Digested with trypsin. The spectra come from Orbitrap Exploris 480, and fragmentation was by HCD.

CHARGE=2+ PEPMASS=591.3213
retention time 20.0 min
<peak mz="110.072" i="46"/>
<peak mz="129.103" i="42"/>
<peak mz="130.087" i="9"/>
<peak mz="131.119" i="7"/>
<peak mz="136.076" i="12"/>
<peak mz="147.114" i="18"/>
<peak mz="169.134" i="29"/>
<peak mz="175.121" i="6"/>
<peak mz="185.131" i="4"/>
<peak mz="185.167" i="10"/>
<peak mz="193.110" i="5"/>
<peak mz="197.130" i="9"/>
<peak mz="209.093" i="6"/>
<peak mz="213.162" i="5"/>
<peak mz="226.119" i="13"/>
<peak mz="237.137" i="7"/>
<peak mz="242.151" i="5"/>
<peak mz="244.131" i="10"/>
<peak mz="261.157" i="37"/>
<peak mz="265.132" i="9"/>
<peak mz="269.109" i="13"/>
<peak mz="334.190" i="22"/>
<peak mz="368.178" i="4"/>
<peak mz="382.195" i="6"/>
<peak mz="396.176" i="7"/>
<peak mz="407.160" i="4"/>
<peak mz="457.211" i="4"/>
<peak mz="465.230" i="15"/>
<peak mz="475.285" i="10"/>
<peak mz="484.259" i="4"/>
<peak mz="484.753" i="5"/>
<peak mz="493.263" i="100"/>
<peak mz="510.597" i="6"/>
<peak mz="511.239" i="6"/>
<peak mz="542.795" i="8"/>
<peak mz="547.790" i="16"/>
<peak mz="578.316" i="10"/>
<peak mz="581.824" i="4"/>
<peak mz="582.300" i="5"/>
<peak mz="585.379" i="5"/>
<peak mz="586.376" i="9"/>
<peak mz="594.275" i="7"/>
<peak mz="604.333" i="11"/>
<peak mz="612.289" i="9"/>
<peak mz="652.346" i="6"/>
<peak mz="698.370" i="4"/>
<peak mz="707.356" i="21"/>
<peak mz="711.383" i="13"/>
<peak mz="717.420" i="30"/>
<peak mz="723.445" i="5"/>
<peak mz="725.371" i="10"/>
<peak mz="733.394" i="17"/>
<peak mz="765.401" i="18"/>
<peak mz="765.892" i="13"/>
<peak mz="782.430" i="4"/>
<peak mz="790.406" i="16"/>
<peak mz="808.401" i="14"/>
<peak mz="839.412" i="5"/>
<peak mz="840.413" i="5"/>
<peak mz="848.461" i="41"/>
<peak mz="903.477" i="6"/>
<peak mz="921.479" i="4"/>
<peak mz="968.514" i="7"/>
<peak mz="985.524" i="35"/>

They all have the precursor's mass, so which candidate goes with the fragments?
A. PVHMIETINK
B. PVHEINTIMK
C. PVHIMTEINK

PVHMIETINK, listed as A.

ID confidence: 90%
Assigned peaks: 110.072 imm. H, 129.103 y1-H2O+, 130.087 y1-NH3+, 147.114 y1+, 169.134 a2+, 197.130 b2+, 237.137 int VH, 244.131 y2-NH3+, 261.157 y2+, 269.109 int HM, 334.190 b3+, 368.178 int VHM, 382.195 int HMI, 465.230 b4+, 475.285 y4+, 484.259 y8-H2O++, 484.753 y8-NH3++, 493.263 y8++, 511.239 int HMIE, 542.795 y9++, 578.316 b5+, 604.333 y5+, 707.356 b6+, 717.420 y6+, 790.406 b7-H2O+, 808.401 b7+, 848.461 y7+, 903.477 b8-H2O+, 921.479 b8+, 985.524 y8+